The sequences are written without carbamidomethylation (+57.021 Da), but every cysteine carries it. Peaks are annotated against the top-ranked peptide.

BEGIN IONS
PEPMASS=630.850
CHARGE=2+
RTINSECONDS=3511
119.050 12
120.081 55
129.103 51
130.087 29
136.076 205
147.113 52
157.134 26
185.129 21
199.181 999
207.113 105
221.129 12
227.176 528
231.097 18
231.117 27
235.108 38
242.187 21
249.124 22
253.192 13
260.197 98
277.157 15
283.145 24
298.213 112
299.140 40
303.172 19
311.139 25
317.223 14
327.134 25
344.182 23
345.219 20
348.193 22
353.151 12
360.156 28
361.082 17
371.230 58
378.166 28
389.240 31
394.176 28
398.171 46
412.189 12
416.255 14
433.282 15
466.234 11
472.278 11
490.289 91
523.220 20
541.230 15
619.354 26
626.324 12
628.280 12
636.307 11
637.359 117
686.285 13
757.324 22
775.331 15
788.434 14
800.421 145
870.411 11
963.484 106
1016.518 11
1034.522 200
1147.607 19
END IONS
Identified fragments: {"147.113": "y1", "260.197": "y2", "389.240": "y3", "490.289": "y4", "637.359": "y5", "800.421": "y6", "963.484": "y7", "1034.522": "y8", "1147.607": "y9", "227.176": "b2", "298.213": "b3", "129.103": "y1-18", "130.087": "y1-17", "242.187": "y2-18", "371.230": "y3-18", "472.278": "y4-18", "1016.518": "y8-18", "199.181": "a2", "157.134": "LA-28 internal", "185.129": "LA internal", "207.113": "AY-28 internal", "221.129": "FT-28 internal", "231.097": "TE internal", "235.108": "AY internal", "249.124": "FT internal", "283.145": "YF-28 internal", "299.140": "YY-28 internal", "311.139": "YF internal", "327.134": "YY internal", "344.182": "TEL internal", "348.193": "LAY internal", "360.156": "FTE-18 internal", "378.166": "FTE internal", "394.176": "YFT-18 internal", "398.171": "AYY internal", "412.189": "YFT internal", "541.230": "YFTE internal", "120.081": "immonium F", "136.076": "immonium Y"}
Rank 1: LLAYYFTELK 99%
Monoisotopic mass: 1259.6802 Da
Share of listed intensity explained: 91%
Bonds covered: 9 of 9
From protein: Hexokinase-1 (HK1, P19367)
Residues: 6-15
Taxon: Homo sapiens
Measured neutral mass: 1259.685 Da
Order not fixed by the main ion series: none

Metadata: The specimen is from Homo sapiens. Fragmentation was done with HCD.